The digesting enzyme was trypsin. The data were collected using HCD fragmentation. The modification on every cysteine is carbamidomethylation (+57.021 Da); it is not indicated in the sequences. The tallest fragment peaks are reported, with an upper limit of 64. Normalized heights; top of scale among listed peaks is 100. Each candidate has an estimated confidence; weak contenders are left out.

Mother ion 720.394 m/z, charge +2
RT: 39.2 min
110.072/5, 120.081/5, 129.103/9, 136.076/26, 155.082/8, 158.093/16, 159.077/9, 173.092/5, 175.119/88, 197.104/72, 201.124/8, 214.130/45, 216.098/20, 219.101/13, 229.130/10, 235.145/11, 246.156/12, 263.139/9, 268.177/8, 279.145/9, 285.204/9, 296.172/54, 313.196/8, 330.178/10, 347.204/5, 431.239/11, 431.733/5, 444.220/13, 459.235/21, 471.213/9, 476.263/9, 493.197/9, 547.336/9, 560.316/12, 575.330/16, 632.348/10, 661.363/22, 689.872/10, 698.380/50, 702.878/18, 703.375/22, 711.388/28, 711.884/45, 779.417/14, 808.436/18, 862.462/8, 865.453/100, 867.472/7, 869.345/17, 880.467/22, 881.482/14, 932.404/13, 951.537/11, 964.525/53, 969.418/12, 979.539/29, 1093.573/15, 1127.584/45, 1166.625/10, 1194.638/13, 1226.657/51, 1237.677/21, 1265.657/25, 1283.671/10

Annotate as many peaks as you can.
175.119 [y1]; 246.156 [y2]; 347.204 [y3]; 560.316 [y5]; 661.363 [y6]; 808.436 [y7]; 865.453 [y8]; 964.525 [y9]; 1127.584 [y10]; 1226.657 [y11]; 214.130 [b2]; 313.196 [b3]; 476.263 [b4]; 575.330 [b5]; 632.348 [b6]; 779.417 [b7]; 880.467 [b8]; 979.539 [b9]; 1093.573 [b10]; 1194.638 [b11]; 1265.657 [b12]; 158.093 [y1-NH3]; 229.130 [y2-NH3]; 330.178 [y3-NH3]; 444.220 [y4-NH3]; 197.104 [b2-NH3]; 296.172 [b3-NH3]; 459.235 [b4-NH3]; 862.462 [b8-H2O]; 431.733 [b8-H2O 2+]; 285.204 [a3]; 547.336 [a5]; 951.537 [a9]; 1166.625 [a11]; 1237.677 [a12]; 711.388 [precursor-H2O 2+]; 711.884 [precursor-NH3 2+]; 155.082 [internal TA-H2O]; 173.092 [internal TA]; 201.124 [internal TV]; 216.098 [internal NT]; 235.145 [internal VY-CO]; 263.139 [internal VY]; 120.081 [immonium F]; 136.076 [immonium Y]

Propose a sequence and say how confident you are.
GRVYVGFTVNTAR
Est. probability: 0.99